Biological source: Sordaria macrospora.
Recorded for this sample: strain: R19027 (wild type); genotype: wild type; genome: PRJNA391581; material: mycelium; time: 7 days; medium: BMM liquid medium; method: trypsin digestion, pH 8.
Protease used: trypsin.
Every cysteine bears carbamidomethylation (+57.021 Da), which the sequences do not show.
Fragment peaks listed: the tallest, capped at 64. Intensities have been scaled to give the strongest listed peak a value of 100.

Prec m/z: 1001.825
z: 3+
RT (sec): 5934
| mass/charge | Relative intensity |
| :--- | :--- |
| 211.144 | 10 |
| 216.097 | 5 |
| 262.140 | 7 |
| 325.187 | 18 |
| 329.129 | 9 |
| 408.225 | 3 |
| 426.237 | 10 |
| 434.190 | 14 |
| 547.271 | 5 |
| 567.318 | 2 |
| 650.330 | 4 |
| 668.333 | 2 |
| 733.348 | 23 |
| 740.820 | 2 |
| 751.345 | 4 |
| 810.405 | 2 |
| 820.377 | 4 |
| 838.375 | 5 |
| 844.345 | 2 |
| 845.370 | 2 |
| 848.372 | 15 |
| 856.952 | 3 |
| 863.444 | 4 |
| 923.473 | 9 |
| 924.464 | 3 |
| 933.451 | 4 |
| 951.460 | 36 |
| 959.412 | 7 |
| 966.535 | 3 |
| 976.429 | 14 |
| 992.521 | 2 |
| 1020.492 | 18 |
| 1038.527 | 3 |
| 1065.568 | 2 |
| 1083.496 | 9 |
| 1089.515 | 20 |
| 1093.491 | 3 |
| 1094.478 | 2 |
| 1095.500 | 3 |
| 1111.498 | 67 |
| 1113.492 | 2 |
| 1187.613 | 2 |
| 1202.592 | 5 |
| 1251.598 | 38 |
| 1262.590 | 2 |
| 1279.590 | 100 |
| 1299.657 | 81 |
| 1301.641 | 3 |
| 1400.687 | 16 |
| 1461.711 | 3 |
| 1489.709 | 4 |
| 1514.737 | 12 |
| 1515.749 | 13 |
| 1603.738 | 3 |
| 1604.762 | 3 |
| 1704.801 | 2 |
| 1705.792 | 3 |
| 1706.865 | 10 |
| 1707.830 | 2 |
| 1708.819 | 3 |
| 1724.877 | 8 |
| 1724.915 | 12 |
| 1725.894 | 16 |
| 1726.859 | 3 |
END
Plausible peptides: {"EGFRFNSLCPAPLNTPLLQDWLGDDK": 0.99}
Molecular formula: C135H203N35O41S; Theoretical neutral mass: 3002.4596 Da; Explained intensity: 80%; Protein: Uncharacterized protein (SMACR_05988, A0A8S8ZXA1); Taxon: Sordaria macrospora; Neutral mass: 3002.453 Da; Order not fixed by the main ion series: E1-N6, P10-A11, P12-L13, G23-D24, D25-K26
Peak annotations:
- 262.14: y(2)+
- 434.19: y(4)+
- 547.27: y(5)+
- 733.35: y(6)+
- 848.37: y(7)+
- 976.43: y(8)+
- 1089.52: y(9)+
- 1202.59: y(10)+
- 1299.66: y(11)+
- 650.33: y(11)++
- 1400.69: y(12)+
- 1514.74: y(13)+
- 1724.88: y(15)+
- 751.35: b(6)+
- 838.38: b(7)+
- 951.46: b(8)+
- 1111.50: b(9)+
- 1279.59: b(11)+
- 1489.71: b(13)+
- 1603.74: b(14)+
- 1704.80: b(15)+
- 959.41: y(8)-NH3+
- 1706.87: y(15)-H2O+
- 1707.83: y(15)-NH3+
- 820.38: b(7)-H2O+
- 933.45: b(8)-H2O+
- 1093.49: b(9)-H2O+
- 1094.48: b(9)-NH3+
- 923.47: a(8)+
- 1083.50: a(9)+
- 1461.71: a(13)+
- 211.14: PL internal
- 216.10: NT internal
- 325.19: PLN internal
- 1515.75: y(13)+ isotope
- 1705.79: b(15)+ isotope
- 1708.82: y(15)-NH3+ isotope
- 1725.89: y(15)+ isotope